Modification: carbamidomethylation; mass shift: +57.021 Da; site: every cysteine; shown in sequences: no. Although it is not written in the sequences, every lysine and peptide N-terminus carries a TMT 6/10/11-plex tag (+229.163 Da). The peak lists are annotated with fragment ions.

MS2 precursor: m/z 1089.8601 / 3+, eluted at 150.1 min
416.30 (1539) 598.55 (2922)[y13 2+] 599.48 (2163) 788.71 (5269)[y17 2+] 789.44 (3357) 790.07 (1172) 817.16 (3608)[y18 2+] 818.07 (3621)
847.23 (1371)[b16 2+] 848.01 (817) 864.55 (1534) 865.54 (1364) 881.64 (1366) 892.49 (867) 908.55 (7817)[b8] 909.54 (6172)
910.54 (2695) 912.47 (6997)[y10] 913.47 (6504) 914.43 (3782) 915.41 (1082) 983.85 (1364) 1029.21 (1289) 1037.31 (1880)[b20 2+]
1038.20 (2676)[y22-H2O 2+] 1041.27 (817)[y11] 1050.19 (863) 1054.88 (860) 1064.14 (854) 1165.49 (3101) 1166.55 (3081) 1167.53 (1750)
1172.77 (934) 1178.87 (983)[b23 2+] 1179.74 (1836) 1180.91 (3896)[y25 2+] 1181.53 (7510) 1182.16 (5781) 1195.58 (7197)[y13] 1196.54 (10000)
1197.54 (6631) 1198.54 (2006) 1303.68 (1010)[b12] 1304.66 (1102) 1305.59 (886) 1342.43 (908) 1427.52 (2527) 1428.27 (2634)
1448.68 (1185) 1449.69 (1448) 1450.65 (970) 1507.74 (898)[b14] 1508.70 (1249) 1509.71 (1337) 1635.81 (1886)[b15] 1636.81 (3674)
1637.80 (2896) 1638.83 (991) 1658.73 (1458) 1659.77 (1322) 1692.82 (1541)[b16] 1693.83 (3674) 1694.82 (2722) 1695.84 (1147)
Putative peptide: GLP(ox)GPP(ox)GAP(ox)GPQGFQGPPGEPGEPGGSGPMGPR, probability 0.35
Precursor neutral mass: 3266.558 Da

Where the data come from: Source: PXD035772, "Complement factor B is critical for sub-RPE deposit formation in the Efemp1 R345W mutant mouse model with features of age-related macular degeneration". Source species: Mus musculus. Protease: trypsin. Spectra were acquired by CID fragmentation; the instrument was Orbitrap Fusion Lumos. Fragment masses are of low resolution, good to about 0.5 m/z.